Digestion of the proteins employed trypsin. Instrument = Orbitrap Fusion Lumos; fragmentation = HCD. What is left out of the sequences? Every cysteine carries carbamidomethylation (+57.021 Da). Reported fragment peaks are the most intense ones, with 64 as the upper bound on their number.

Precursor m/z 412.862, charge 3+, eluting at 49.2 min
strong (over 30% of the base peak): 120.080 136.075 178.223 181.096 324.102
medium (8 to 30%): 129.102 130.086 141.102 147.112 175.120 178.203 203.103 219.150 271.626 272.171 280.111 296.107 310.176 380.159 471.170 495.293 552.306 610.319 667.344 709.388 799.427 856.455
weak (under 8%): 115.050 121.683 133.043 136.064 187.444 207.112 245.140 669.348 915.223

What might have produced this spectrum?
YCFVDK[GG]YK, 0.99

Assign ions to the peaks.
mz,ion
120.08,imm(F)
129.10,y1-H2O
130.09,y1-NH3
133.04,imm(C(cam))
136.08,imm(Y)
147.11,y1
296.11,a2
310.18,y2
324.10,b2
471.17,b3
552.31,y3
667.34,y4